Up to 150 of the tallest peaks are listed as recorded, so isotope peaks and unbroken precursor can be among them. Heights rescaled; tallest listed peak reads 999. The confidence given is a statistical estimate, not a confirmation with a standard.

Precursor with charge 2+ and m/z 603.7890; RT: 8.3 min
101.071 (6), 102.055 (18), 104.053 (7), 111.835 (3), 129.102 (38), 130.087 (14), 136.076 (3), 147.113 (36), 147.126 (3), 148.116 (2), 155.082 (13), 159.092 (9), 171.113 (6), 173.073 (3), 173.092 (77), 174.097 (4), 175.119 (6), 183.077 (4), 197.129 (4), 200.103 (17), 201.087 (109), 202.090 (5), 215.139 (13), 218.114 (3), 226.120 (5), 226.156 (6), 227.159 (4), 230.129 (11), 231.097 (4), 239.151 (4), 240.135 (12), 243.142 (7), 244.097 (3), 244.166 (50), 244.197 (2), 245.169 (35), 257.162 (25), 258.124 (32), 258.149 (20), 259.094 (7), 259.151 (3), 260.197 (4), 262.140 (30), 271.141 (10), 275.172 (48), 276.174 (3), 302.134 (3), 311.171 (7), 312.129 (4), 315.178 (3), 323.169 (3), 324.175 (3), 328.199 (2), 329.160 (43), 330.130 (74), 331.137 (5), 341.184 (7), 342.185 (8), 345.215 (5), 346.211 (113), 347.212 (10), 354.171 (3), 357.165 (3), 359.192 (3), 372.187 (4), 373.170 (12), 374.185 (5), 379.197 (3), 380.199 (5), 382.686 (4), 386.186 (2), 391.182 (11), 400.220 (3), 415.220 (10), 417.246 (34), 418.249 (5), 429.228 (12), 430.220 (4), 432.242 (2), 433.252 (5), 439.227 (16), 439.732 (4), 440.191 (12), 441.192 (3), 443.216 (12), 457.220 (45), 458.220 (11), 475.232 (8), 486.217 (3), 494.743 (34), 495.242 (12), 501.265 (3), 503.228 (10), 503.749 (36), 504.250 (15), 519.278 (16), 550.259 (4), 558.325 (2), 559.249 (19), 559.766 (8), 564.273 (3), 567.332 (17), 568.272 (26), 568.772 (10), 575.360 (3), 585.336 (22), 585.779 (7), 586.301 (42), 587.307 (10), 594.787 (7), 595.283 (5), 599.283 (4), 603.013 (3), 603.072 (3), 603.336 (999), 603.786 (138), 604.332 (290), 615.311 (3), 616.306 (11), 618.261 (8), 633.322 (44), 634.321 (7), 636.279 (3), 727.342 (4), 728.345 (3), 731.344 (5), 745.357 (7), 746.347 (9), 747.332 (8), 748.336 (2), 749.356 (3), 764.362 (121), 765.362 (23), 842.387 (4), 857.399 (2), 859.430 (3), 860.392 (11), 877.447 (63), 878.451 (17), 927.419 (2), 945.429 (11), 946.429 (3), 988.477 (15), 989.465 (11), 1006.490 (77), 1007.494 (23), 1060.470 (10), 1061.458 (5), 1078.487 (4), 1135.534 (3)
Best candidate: AEEIMNKEDK (near certain)
PTMs: none; Elemental formula: C49H83N13O20S; Theoretical neutral mass: 1205.5598 Da; Backbone bonds with an ion: 9 of 9; Residues whose order the peaks leave open: none
Labelled peaks:
- 147.113: y1+
- 262.140: y2+
- 391.182: y3+
- 519.278: y4+
- 633.322: y5+
- 764.362: y6+
- 382.686: y6++
- 877.447: y7+
- 439.227: y7++
- 1006.490: y8+
- 503.749: y8++
- 1135.534: y9+
- 568.272: y9++
- 201.087: b2+
- 330.130: b3+
- 443.216: b4+
- 945.429: b8+
- 1060.470: b9+
- 129.102: y1-H2O+
- 130.087: y1-NH3+
- 373.170: y3-H2O+
- 501.265: y4-H2O+
- 615.311: y5-H2O+
- 746.347: y6-H2O+
- 747.332: y6-NH3+
- 859.430: y7-H2O+
- 430.220: y7-H2O++
- 988.477: y8-H2O+
- 989.465: y8-NH3+
- 494.743: y8-H2O++
- 183.077: b2-H2O+
- 927.419: b8-H2O+
- 173.092: a2+
- 302.134: a3+
- 415.220: a4+
- 594.787: precursor-H2O++
- 603.786: precursor++
- 231.097: internal-EE-CO
- 259.094: internal-EE
- 372.187: internal-NKE
- 374.185: internal-MNK
- 503.228: internal-MNKE
- 102.055: immonium E
- 104.053: immonium M
- 148.116: y1+ 13C
- 174.097: a2+ 13C
- 202.090: b2+ 13C
- 439.732: y7++ 13C
- 495.242: y8-H2O++ 13C
- 504.250: y8++ 13C
- 568.772: y9++ 13C
- 634.321: y5+ 13C
- 748.336: y6-NH3+ 13C
- 765.362: y6+ 13C
- 878.451: y7+ 13C
- 946.429: b8+ 13C
- 1007.494: y8+ 13C

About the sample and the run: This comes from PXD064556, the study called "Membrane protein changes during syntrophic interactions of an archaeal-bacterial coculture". The study covers Nitratidesulfovibrio vulgaris str. Hildenborough and Methanococcus maripaludis S2. Peptides were produced with trypsin as the protease. The peptide ions were fragmented by HCD; the mass spectrometer was Orbitrap Exploris 480.